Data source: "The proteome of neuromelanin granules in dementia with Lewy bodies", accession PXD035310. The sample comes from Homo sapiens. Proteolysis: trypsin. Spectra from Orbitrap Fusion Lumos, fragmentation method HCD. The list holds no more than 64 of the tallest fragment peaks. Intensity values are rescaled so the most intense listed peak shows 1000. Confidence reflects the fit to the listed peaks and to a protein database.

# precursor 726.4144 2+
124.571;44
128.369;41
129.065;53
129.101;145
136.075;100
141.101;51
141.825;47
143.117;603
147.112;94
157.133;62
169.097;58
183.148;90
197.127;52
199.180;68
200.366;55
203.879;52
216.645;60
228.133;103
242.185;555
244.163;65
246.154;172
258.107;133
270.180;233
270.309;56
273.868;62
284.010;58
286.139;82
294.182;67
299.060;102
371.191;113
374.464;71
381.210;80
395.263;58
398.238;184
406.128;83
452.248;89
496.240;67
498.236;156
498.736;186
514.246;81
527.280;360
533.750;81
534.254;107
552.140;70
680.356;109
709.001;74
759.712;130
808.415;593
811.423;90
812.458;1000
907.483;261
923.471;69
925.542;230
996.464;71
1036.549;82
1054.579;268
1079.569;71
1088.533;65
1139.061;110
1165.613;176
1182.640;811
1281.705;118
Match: [Carbamidomethyl]-IVQELPQLLDAR
Probability correct: 80%
Neutral mass: 1450.814 Da
Peak identities:
124.571;44 none
128.369;41 none
129.065;53 none
129.101;145 none
136.075;100 none
141.101;51 none
141.825;47 none
143.117;603 a1
147.112;94 none
157.133;62 none
169.097;58 none
183.148;90 none
197.127;52 none
199.180;68 none
200.366;55 none
203.879;52 none
216.645;60 none
228.133;103 int. VQ
242.185;555 a2
244.163;65 none
246.154;172 y2
258.107;133 int. QE
270.180;233 b2
270.309;56 none
273.868;62 none
284.010;58 none
286.139;82 none
294.182;67 none
299.060;102 none
371.191;113 int. QEL
374.464;71 none
381.210;80 b3-NH3
395.263;58 none
398.238;184 b3
406.128;83 none
452.248;89 none
496.240;67 none
498.236;156 none
498.736;186 none
514.246;81 none
527.280;360 b4
533.750;81 none
534.254;107 none
552.140;70 none
680.356;109 none
709.001;74 none
759.712;130 none
808.415;593 none
811.423;90 none
812.458;1000 y7
907.483;261 none
923.471;69 none
925.542;230 y8
996.464;71 none
1036.549;82 none
1054.579;268 y9
1079.569;71 none
1088.533;65 none
1139.061;110 none
1165.613;176 y10-NH3
1182.640;811 y10
1281.705;118 y11